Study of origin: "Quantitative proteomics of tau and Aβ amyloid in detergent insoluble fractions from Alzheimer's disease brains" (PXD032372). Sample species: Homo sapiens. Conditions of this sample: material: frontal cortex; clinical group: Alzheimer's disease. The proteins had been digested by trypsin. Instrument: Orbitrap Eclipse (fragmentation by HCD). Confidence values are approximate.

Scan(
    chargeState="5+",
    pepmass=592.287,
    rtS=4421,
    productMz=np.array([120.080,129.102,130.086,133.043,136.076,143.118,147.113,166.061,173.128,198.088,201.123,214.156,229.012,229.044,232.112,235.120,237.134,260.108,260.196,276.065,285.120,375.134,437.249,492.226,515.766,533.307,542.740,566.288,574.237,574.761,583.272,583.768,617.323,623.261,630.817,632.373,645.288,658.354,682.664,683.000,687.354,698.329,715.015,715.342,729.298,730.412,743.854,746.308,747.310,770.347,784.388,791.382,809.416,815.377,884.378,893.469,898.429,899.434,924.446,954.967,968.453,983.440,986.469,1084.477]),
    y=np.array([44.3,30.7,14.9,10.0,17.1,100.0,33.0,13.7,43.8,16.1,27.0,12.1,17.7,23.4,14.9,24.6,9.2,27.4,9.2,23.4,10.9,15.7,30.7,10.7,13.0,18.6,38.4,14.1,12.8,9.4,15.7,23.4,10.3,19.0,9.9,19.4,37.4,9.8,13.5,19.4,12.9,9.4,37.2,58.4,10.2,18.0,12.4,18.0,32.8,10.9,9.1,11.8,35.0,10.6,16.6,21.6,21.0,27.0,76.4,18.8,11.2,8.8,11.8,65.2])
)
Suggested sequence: [Carbamidomethyl]-LATDKNDPHLC[Carbamidomethyl]DFIETHYLNEQVK
Probability: 0.45
Also possible: LATDK[Carbamidomethyl]NDPHLC[Carbamidomethyl]DFIETHYLNEQVK (confidence 0.15)
The site of the modification is ambiguous.
Observed mass: 2956.399 Da
Peak annotations for the first candidate: 147.113 = y1 | 617.323 = y5 | 730.412 = y6 | 893.469 = y7 | 515.766 = y8++ | 566.288 = y9++ | 630.817 = y10++ | 687.354 = y11++ | 898.429 = y14++ | 954.967 = y15++ | 682.664 = y16+++ | 715.015 = y17+++ | 791.382 = y19+++ | 815.377 = b7 | 129.102 = y1-H2O | 130.086 = y1-NH3 | 143.118 = a1 | 214.156 = a2 | 623.261 = internal-PHLC[Carbamidomethyl]D | 120.080 = Imm-F | 133.043 = Imm-C(cam) | 136.076 = Imm-Y | 683.000 = y16+++ iso1